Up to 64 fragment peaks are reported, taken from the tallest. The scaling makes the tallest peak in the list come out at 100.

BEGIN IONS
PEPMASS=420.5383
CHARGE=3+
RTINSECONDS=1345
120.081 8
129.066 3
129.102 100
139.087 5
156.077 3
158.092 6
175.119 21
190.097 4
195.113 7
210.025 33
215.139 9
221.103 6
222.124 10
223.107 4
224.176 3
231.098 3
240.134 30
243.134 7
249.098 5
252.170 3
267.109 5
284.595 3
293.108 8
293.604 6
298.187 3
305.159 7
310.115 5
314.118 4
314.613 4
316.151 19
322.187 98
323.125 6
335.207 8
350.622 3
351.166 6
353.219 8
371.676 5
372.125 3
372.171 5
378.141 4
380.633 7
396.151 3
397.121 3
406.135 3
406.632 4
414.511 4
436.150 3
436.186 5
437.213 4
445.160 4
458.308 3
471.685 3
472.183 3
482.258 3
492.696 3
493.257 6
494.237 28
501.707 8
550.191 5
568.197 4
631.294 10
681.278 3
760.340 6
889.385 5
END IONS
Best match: EKIEEHGN[+0.9840]FR (0.99)
Elemental formula: C54H82N16O19; Monoisotopic mass: 1258.5942 Da; Precursor error: -0.9 ppm; Cleavages seen: 7 of 9; Observed mass: 1258.593 Da; Order taken from the database: E1-I3
Ion assignments: 175.119 [y1], 322.187 [y2], 437.213 [y3], 494.237 [y4], 631.294 [y5], 316.151 [y5^2+], 760.340 [y6], 889.385 [y7], 158.092 [y1-NH3], 305.159 [y2-NH3], 436.186 [y7-H2O^2+], 240.134 [b2-H2O], 353.219 [b3-H2O], 482.258 [b4-H2O], 215.139 [internal IE-CO], 243.134 [internal IE], 249.098 [internal EH-H2O], 267.109 [internal EH], 310.115 [internal HGN[+0.9840]], 378.141 [internal EEH-H2O], 396.151 [internal EEH], 120.081 [immonium F]

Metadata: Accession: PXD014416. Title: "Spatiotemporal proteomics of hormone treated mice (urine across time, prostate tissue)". The analysed material came from Mus musculus. Proteins were digested with trypsin. Instrument: Q Exactive; fragmentation: HCD.